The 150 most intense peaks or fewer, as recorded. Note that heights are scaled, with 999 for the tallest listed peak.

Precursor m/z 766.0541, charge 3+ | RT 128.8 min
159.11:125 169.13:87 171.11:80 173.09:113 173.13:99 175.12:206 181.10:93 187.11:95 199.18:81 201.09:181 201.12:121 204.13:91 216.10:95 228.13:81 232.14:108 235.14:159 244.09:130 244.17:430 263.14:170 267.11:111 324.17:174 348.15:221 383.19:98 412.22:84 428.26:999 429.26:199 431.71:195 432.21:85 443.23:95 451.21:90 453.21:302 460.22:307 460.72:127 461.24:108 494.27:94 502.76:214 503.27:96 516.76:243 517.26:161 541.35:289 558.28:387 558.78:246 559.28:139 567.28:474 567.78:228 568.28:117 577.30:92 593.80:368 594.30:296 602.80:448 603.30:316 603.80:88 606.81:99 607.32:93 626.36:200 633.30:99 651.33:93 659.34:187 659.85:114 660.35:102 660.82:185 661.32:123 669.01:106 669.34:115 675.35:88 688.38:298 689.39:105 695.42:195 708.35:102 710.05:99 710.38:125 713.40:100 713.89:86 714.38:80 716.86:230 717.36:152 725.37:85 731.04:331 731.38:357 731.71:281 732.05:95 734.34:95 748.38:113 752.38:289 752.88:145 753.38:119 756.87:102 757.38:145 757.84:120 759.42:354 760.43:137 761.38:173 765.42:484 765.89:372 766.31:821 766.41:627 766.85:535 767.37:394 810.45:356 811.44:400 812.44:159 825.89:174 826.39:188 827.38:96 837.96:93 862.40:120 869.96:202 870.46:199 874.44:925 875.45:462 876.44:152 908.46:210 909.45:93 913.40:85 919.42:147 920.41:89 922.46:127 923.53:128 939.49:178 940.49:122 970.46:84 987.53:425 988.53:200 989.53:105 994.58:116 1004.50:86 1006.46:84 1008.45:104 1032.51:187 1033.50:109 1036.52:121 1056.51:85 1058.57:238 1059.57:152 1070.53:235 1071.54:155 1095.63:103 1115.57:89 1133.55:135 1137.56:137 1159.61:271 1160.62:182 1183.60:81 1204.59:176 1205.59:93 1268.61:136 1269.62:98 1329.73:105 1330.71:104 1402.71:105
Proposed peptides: {"SVHEPM(+57.02)QTGITAIDAM(+15.99)IPVGR": "likely"}
Interpreted peaks:
* 175.12 = y1
* 232.14 = y2
* 428.26 = y4
* 541.35 = y5
* 688.38 = y6
* 759.42 = y7
* 874.44 = y8
* 987.53 = y9
* 494.27 = y9 2+
* 1058.57 = y10
* 1159.61 = y11
* 1329.73 = y13
* 922.46 = y17 2+
* 187.11 = b2
* 324.17 = b3
* 453.21 = b4
* 695.42 = y7-CH4SO
* 810.45 = y8-CH4SO
* 923.53 = y9-CH4SO
* 159.11 = a2
* 429.26 = y4 isotope
* 689.39 = y6 isotope
* 875.45 = y8 isotope
* 876.44 = y8 2nd isotope
* 988.53 = y9 isotope
* 989.53 = y9 2nd isotope
* 1059.57 = y10 isotope
* 1160.62 = y11 isotope

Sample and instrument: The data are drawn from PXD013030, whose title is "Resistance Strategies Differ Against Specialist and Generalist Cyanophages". Proteins were proteolysed with trypsin. The instrument was Q Exactive, and the fragmentation method was HCD.